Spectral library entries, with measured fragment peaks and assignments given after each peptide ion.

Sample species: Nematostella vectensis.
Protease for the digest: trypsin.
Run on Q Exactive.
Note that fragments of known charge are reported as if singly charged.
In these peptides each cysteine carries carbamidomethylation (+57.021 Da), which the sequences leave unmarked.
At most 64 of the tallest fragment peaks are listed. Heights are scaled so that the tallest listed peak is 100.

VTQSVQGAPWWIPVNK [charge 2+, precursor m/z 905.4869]
129.102 8 y1-H2O
130.086 4 y1-NH3
136.075 6
147.112 5 y1
159.091 7 imm(W)
175.119 11
183.113 13 b2-H2O
197.128 7 internal-PV
198.087 5 internal-QS-H2O
200.139 12 internal-VQ-CO
211.144 7 internal-IP
216.099 8 internal-QS
226.118 4 internal-GAP
228.134 11 internal-VQ
230.113 4 internal-TQ
261.156 18 y2
269.124 5
285.134 5
291.165 4
297.155 5
311.171 16 b3-H2O
329.182 8 b3
339.165 7
340.151 5
357.177 12
369.210 6
382.208 6
398.205 11 b4-H2O
404.251 5
416.214 7 b4
425.213 5
457.277 100 y4
470.213 11
497.270 4 b5-H2O
570.361 9 y5
583.302 8 internal-PWWI
621.303 7
650.313 5
672.340 4
711.360 6
753.392 4 b8-H2O
755.852 5
768.367 4
855.403 8
862.466 4
885.458 11
888.443 15
889.434 5
896.949 8
942.434 14
1013.471 28
1039.573 15 y8
1040.562 15
1041.547 5
1126.553 9
1167.628 14 y10
1227.608 7
1278.660 8 y11-NH3
1284.673 9
1295.685 9 y11
1341.642 15
1583.770 7
1755.897 5
1793.875 8
Confidence: 0.99

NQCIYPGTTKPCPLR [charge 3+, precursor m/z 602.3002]
129.102 17
130.086 4
132.077 13
133.043 4 imm(C(cam))
136.076 13 imm(Y)
143.118 11
147.113 5
155.081 4 internal-PG
171.113 13
173.129 10
175.119 13 y1
183.149 3
200.103 3
201.123 6
209.055 5
226.082 11 b2-NH3
240.134 7
243.109 11 b2
246.127 12 internal-CI-CO
247.108 28
248.161 3
249.160 3
258.144 9
274.122 12 internal-CI
285.135 4
312.129 3
318.145 4 internal-YPG
386.202 3
403.140 5 b3
403.228 3
437.189 3 internal-CIY
485.275 4 internal-PGTTK
508.282 3
554.800 8 y10-H2O++
555.290 19 y10-NH3++
642.339 39 y5
668.371 4
704.392 22
770.433 3 y6
775.423 5
783.394 7
798.375 4
815.427 3
833.436 21
885.409 3
886.415 3
946.523 5
956.448 25
972.528 4 y8
1029.554 5 y9
1029.562 3
1033.554 20
1104.587 6
1126.602 100 y10
1271.652 10 y11-H2O
1289.666 50 y11
1289.676 4
1402.756 7 y12
1562.782 14 y13
1593.765 4
1672.828 4 y14-H2O
1700.816 4
1769.845 4
1790.855 3
Confidence: 0.99